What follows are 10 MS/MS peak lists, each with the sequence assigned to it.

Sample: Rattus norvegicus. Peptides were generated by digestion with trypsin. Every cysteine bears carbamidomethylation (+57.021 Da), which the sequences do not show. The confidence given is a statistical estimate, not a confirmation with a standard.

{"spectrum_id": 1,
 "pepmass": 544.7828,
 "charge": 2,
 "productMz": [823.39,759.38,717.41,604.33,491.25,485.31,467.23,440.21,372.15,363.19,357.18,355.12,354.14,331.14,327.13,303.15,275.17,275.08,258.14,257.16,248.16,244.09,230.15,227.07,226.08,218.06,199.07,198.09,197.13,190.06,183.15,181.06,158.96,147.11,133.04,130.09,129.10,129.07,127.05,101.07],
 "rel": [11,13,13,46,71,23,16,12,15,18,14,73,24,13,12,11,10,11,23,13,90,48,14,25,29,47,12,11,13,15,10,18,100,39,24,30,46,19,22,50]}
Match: QDQIIGADTK 99%
Fragment ions:
101.07	a(1)
129.07	internal GA
129.10	y(1)-H2O
130.09	y(1)-NH3
147.11	y(1)
226.08	b(2)-H2O
227.07	b(2)-NH3
230.15	y(2)-H2O
244.09	b(2)
248.16	y(2)
354.14	b(3)-H2O
355.12	b(3)-NH3
357.18	internal DQI
363.19	y(3)
372.15	b(3)
467.23	b(4)-H2O
491.25	y(5)
604.33	y(6)
717.41	y(7)
823.39	b(8)-H2O

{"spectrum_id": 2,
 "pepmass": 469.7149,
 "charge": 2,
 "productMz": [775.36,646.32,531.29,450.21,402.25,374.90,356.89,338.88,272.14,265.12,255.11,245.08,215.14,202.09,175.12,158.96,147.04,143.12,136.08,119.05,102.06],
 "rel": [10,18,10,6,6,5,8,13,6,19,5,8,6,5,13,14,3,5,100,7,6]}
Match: YEDEINR 99%
Fragment ions:
102.06	immonium E
136.08	immonium Y
175.12	y(1)
245.08	internal ED
265.12	a(2)
272.14	y(2)-NH3
402.25	y(3)
531.29	y(4)
646.32	y(5)
775.36	y(6)

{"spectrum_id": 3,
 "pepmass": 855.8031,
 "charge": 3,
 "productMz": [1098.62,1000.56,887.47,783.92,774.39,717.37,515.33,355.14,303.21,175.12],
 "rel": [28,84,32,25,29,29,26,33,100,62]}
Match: [-17.0265]-QQLNIHGLLPPCIVNQEIQVLR 90%
Fragment ions:
175.12	y(1)
355.14	internal PPC
515.33	y(4)
717.37	b(6)
774.39	b(7)
783.92	b(14) 2+
887.47	b(8)
1000.56	b(9)
1098.62	y(9)

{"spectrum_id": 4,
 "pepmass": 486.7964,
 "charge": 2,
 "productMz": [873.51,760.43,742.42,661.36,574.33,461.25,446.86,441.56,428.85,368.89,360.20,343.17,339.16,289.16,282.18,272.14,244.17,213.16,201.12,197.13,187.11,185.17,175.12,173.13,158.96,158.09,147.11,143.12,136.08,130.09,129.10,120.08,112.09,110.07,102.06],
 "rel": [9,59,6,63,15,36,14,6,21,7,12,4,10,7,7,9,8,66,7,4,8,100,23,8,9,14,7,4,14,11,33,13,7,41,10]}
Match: VLVSLTAGGR 99%
Fragment ions:
112.09	immonium R-NH3
158.09	y(1)-NH3
173.13	internal SL-CO
175.12	y(1)
185.17	a(2)
187.11	internal VS
201.12	internal SL
213.16	b(2)
272.14	y(3)-NH3
289.16	y(3)
343.17	y(4)-NH3
360.20	y(4)
461.25	y(5)
574.33	y(6)
661.36	y(7)
742.42	y(8)-H2O
760.43	y(8)
873.51	y(9)

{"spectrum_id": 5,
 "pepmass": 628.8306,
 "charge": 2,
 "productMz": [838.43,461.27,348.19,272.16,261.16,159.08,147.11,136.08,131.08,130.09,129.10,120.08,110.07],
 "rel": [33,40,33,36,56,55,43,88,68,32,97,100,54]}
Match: SALFYVDLSGGK 99%
Fragment ions:
120.08	immonium F
129.10	y(1)-H2O
130.09	y(1)-NH3
131.08	a(2)
136.08	immonium Y
147.11	y(1)
159.08	b(2)
261.16	y(3)
272.16	b(3)
348.19	y(4)
461.27	y(5)
838.43	y(8)

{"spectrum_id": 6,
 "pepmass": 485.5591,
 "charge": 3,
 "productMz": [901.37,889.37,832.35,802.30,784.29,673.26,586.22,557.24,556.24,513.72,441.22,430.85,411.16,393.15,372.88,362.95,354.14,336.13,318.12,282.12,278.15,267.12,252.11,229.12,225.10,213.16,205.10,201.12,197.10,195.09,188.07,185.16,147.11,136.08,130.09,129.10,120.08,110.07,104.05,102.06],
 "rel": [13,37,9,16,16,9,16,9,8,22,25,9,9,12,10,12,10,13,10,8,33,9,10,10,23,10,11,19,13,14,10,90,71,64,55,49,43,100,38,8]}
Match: LVESHGFEDYMK 99%
Fragment ions:
102.06	immonium E
104.05	immonium M
110.07	immonium H
120.08	immonium F
129.10	y(1)-H2O
130.09	y(1)-NH3
136.08	immonium Y
147.11	y(1)
185.16	a(2)
195.09	internal HG
197.10	internal SH-CO
201.12	internal VE-CO
205.10	internal GF
213.16	b(2)
225.10	internal SH
229.12	internal VE
278.15	y(2)
282.12	internal SHG
336.13	internal ESH-H2O
354.14	internal ESH
411.16	internal ESHG
441.22	y(3)
513.72	y(8) 2+
556.24	y(4)
557.24	y(9) 2+
832.35	y(6)
889.37	y(7)

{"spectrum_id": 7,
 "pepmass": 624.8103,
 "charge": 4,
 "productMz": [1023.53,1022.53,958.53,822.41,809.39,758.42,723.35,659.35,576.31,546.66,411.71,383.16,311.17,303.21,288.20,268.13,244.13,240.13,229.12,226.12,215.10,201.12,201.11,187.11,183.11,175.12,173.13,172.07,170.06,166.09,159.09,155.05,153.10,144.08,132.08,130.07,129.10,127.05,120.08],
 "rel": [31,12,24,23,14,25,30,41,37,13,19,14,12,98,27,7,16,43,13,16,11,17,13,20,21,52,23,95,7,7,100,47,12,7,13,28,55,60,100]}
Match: GNLDVDKLNGDWFSIVM[+15.9949]ASDKR 90%
Fragment ions:
120.08	immonium F
144.08	a(2)
155.05	b(2)-NH3
159.09	immonium W
172.07	b(2)
173.13	internal SI-CO
175.12	y(1)
183.11	internal SI-H2O
187.11	internal DV-CO
201.12	internal SI
215.10	internal DV
229.12	internal LD
244.13	internal DK
268.13	b(3)-NH3
303.21	y(2)
383.16	b(4)-NH3
411.71	y(7) 2+
576.31	y(5)
659.35	y(6)-CH4SO
723.35	y(6)
758.42	y(7)-CH4SO
822.41	y(7)
958.53	y(9)-CH4SO
1022.53	y(9)

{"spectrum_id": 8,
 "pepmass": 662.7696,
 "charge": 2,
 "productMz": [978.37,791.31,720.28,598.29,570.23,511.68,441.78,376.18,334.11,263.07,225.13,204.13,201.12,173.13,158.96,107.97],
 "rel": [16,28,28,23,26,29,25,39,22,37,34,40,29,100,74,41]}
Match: SLM[+15.9949]DAADNDGDGK 90%
Fragment ions:
173.13	a(2)
201.12	b(2)
204.13	y(2)
263.07	internal M[+15.9949]D
334.11	internal M[+15.9949]DA
376.18	y(4)
791.31	y(8)

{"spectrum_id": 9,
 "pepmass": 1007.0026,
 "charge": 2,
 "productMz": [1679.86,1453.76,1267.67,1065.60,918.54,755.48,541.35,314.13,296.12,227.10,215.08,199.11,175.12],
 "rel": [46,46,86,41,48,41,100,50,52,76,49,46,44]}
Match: MTTPESVSDFYTLPVGIR 90%
Fragment ions:
175.12	y(1)
199.11	internal TP
215.08	b(2)-H2O
227.10	internal PE
296.12	internal PES-H2O
314.13	internal PES
541.35	y(5)
755.48	y(7)
918.54	y(8)
1065.60	y(9)
1267.67	y(11)
1453.76	y(13)
1679.86	y(15)

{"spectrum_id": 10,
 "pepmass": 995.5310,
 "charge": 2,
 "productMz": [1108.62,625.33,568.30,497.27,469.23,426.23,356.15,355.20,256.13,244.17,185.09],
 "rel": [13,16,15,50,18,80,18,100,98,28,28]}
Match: [+42.0106]-AAAVAAAGAGEPLSPEELVPK 90%
Fragment ions:
185.09	b(2)
244.17	y(2)
256.13	b(3)
355.20	b(4)
356.15	internal PEE
426.23	b(5)
469.23	internal PEEL
497.27	b(6)
568.30	b(7)
625.33	b(8)
1108.62	y(10)